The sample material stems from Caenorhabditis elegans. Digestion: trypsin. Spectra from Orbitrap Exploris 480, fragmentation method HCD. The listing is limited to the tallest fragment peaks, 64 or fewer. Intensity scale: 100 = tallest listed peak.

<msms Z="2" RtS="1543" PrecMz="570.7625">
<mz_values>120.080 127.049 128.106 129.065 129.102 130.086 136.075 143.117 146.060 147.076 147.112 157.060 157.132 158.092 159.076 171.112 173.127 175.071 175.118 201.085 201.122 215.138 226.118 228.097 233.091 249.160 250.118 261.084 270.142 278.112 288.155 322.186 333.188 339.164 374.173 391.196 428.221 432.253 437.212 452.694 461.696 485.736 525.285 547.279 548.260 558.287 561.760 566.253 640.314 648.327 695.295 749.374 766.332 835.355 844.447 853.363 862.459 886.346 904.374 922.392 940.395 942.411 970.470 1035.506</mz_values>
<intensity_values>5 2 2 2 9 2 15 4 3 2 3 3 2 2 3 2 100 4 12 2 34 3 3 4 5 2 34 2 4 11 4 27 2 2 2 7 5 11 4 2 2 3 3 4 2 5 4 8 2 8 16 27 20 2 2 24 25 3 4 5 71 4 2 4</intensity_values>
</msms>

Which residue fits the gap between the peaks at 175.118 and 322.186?
Gap 147.068: phenylalanine (F), residue mass 147.068.

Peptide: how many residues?
10 residues long.

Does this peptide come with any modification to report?
No, nothing to report.

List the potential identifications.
{"SLSSAEEDFR": "99%"}

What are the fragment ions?
120.08 = F immonium, 147.08 = SS-CO internal, 157.06 = SS-H2O internal, 158.09 = y1-NH3, 159.08 = SA internal, 173.13 = a2, 175.07 = SS internal, 175.12 = y1, 201.09 = AE internal, 201.12 = b2, 270.14 = b3-H2O, 288.16 = b3, 322.19 = y2, 437.21 = y3, 461.70 = y8-H2O 2+, 566.25 = y4, 695.30 = y5, 766.33 = y6, 835.36 = y7-H2O, 853.36 = y7, 922.39 = y8-H2O, 940.40 = y8

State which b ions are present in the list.
b2 and b3.

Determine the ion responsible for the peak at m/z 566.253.
m/z 566.253 is y4: the last 4 residues (EDFR), charge 1+.

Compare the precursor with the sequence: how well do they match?
From the calculated m/z, 570.7620, an error of +0.8 ppm follows.